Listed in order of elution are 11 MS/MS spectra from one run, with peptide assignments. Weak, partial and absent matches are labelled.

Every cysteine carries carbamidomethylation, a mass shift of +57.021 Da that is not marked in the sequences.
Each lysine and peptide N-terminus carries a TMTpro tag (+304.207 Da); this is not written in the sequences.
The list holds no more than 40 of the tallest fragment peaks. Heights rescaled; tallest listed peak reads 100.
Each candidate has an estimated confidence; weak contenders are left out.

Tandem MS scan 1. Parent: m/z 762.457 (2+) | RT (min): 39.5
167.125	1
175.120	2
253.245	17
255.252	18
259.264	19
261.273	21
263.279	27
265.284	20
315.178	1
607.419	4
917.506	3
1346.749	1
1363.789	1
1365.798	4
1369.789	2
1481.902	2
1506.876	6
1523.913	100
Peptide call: QAQAVDKR
How sure: good, 90%
Other contenders: none in contention
Mods: only the fixed ones | Molecular formula: C53[13C]14H116N16[15N]4O19 | Cleavages seen: 2 of 7 | Residues the ladder does not order: Q1-D6
Annotation:
175.120,y1
607.419,y2
917.506,b6
1523.913,precursor

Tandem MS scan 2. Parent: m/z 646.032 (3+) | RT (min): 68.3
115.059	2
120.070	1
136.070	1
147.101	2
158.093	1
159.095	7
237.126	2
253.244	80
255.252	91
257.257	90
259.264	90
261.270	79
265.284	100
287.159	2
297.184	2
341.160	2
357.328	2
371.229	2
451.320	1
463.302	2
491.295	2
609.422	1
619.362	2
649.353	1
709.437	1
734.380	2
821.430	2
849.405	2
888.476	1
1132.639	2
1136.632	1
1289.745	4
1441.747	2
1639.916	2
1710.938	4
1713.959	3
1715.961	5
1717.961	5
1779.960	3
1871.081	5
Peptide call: WQDDM[Oxidation]GKK
How sure: good, 90%
Other contenders: none in contention
Mods: oxidation on M5 | Molecular formula: C67[13C]21H141N15[15N]6O24S | Cleavages seen: 4 of 7 | Residues the ladder does not order: Q2-D3, M5-K7
Annotation:
451.320,y1
491.295,b1
734.380,b3
849.405,b4
463.302,a1

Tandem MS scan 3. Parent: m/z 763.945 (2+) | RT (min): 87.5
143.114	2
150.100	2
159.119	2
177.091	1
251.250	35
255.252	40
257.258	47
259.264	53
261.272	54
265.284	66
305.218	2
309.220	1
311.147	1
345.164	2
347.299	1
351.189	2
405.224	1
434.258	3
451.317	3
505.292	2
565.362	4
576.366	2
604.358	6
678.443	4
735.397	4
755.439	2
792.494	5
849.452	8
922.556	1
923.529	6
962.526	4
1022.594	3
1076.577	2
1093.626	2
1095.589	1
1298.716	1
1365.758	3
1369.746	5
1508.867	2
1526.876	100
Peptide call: EAVMNINK
How sure: good, 90%
Other contenders: none in contention
Mods: only the fixed ones | Molecular formula: C54[13C]14H117N13[15N]4O19S | Cleavages seen: 7 of 7 | Residues the ladder does not order: none
Annotation:
451.317,y1
565.362,y2
678.443,y3
792.494,y4
923.529,y5
1022.594,y6
1093.626,y7
434.258,b1
505.292,b2
604.358,b3
735.397,b4
849.452,b5
962.526,b6
1076.577,b7
576.366,a3
755.439,precursor-NH3^2
1526.876,precursor

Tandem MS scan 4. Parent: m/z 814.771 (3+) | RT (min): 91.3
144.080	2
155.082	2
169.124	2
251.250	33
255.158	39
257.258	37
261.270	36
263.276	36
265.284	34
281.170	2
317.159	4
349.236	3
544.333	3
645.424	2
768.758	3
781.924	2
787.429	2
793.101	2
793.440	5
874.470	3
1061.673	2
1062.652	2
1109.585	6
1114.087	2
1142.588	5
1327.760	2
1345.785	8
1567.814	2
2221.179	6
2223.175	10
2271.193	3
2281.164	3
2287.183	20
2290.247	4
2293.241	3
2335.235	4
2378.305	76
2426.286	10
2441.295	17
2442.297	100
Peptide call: M[Oxidation]MLGETNPADSKPGTIR
How sure: tentative, 45%
Other contenders: MM[Oxidation]LGETNPADSKPGTIR (speculative, 10%)
Annotation for the leading candidate:
1062.652,y7
1345.785,y10
1327.760,y10-H2O
793.440,precursor-CH4SO^3
2442.297,precursor

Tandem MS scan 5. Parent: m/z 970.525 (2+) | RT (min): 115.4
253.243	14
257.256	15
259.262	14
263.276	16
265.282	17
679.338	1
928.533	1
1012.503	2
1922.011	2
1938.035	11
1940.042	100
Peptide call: VCDYGLTFTQK
How sure: tentative, 60%
Other contenders: none in contention
Annotation:
928.533,y5
679.338,b3
1012.503,b6
1940.042,precursor

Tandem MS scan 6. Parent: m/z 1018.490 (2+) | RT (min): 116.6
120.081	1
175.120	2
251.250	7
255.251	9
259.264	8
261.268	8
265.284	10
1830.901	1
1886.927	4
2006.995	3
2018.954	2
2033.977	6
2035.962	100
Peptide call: SCQAMFQQINDSFR
How sure: tentative, 60%
Other contenders: none in contention
Annotation:
175.120,y1
2035.962,precursor
120.081,immonium F

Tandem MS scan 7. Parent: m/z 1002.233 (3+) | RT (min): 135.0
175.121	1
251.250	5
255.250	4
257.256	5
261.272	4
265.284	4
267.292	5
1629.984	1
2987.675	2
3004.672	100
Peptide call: QKVPAQQLQEAGILSMEELQR
How sure: tentative, 60%
Other contenders: none in contention
Annotation:
175.121,y1
1629.984,b9
3004.672,precursor

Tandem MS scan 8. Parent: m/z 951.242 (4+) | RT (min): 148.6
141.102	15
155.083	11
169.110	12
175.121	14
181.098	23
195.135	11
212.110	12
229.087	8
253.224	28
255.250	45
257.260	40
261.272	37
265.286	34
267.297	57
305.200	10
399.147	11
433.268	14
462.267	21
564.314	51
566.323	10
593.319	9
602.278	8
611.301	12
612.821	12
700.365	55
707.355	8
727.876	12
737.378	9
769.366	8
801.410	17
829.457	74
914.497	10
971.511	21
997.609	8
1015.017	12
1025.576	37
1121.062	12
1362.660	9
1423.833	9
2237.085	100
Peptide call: GAMPPAPVPTGTPAPPGPATMM[Oxidation]PDGTLGLTPPTTER
How sure: tentative, 45%
Other contenders: GAMPPAPVPTGTPAPPGPATM[Oxidation]MPDGTLGLTPPTTER (tentative, 40%)
Annotation for the leading candidate:
175.121,y1
700.365,y6
801.410,y7
914.497,y8
971.511,y9
593.319,y11^2
727.876,y14^2
433.268,b2
564.314,b3
829.457,b6
1025.576,b8
612.821,y12-H2O^2

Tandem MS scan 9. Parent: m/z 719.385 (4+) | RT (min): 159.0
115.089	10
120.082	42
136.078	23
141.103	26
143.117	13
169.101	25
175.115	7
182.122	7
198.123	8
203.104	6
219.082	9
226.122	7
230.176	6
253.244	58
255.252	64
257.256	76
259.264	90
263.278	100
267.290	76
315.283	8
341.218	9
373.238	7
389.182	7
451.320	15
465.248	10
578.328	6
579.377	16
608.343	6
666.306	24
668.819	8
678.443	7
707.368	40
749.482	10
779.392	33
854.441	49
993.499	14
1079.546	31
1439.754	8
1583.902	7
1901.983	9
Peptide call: DMDLVDVNEAFAPQYLAVQK
How sure: good, 90%
Other contenders: none in contention
Mods: only the fixed ones | Molecular formula: C117[13C]14H206N26[15N]4O39S | Cleavages seen: 6 of 19 | Residues the ladder does not order: D1-D3, V5-L16
Annotation:
451.320,y1
579.377,y2
678.443,y3
749.482,y4
666.306,b3
779.392,b4
120.082,immonium F
136.078,immonium Y

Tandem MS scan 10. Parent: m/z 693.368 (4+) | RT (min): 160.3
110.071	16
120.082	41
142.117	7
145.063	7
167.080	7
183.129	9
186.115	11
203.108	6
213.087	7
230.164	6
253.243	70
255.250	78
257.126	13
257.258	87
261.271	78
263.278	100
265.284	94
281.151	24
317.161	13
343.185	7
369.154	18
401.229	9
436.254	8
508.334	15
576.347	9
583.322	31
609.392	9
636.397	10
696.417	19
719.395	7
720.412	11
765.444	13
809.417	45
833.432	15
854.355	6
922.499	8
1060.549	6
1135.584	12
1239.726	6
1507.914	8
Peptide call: MFPELNNLLGTTPDGTEQGK
How sure: good, 90%
Other contenders: none in contention
Mods: only the fixed ones | Molecular formula: C109[13C]14H198N26[15N]4O39S | Cleavages seen: 7 of 19 | Residues the ladder does not order: P3-E4, N6-T12, P13-T16, Q18-K20
Annotation:
636.397,y3
765.444,y4
1135.584,y8
436.254,b1
583.322,b2
809.417,b4
922.499,b5
120.082,immonium F

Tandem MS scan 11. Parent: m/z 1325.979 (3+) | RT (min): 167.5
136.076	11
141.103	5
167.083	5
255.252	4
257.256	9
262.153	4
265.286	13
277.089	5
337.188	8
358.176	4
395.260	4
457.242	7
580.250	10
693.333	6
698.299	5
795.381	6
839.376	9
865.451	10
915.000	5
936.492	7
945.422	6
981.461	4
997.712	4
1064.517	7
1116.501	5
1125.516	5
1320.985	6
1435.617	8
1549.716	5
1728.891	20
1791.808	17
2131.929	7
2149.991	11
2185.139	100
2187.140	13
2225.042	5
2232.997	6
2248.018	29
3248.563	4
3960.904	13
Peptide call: GSQWGCPDNELENPPYVPAVVGGALQAATICASSR
How sure: tentative, 60%
Other contenders: none in contention
Annotation:
262.153,y2
580.250,y5
693.333,y6
1064.517,y10
1728.891,y18
2185.139,y22
1435.617,b10
1791.808,b13
2248.018,b17
2131.929,b16-NH3
358.176,PPY internal
457.242,PPYV internal
698.299,PDNELE internal
136.076,immonium Y

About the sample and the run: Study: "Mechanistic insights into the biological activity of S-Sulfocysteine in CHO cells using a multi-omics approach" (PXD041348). Sample organism: Cricetulus griseus. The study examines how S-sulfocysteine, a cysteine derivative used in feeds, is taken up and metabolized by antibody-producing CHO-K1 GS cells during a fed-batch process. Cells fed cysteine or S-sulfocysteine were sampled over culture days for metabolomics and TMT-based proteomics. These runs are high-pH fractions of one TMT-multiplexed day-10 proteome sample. Sample details: run type: fraction series; strain: CHO-K1 GS; material: cells; extract: tryptic peptides, high pH reversed-phase fraction; fraction: fraction 3. Proteins were digested with trypsin. Tandem mass spectra were obtained on timsTOF Pro.